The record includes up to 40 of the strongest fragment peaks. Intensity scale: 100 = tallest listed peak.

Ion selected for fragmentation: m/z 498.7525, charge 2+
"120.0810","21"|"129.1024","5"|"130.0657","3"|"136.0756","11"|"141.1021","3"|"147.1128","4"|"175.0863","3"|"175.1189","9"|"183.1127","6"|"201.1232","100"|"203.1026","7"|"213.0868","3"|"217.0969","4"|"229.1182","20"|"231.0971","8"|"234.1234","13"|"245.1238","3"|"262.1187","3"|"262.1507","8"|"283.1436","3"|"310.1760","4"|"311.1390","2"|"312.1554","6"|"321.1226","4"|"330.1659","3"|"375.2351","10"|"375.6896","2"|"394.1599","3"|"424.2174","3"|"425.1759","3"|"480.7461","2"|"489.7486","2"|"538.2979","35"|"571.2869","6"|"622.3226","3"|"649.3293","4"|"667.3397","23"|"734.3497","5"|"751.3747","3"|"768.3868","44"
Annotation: 136.0756 immonium Y | 175.1189 y1 | 201.1232 a2 | 203.1026 internal TE-CO | 213.0868 internal TE-H2O | 229.1182 b2 | 231.0971 internal TE | 245.1238 y2-NH3 | 262.1507 y2 | 312.1554 b3-H2O | 330.1659 b3 | 375.2351 y3 | 375.6896 y6-H2O²⁺ | 394.1599 internal TEY | 489.7486 prec-H2O²⁺ | 538.2979 y4 | 649.3293 y5-H2O | 667.3397 y5 | 768.3868 y6
Sequences that fit:
1) DLTEYLSR [confident]
Error: -1.9 ppm
Share of listed intensity explained: 74%
Backbone bonds with an ion: 6 of 7
Protein match: Heterogeneous nuclear ribonucleoprotein D-like (Hnrnpdl, Q9Z130)
Residues: 44-51
Protein's organism: Mus musculus

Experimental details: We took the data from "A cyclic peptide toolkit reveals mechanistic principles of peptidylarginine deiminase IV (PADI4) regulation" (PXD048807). The biological material was derived from Mus musculus. Sample details: strain: E14 mouse embryonic stem cells; material: cell lysate; genotype: stable expression of human PADI4; extract: cyclic peptide pull-down. Cleavage enzyme: trypsin. Instrument: Q Exactive, HCD.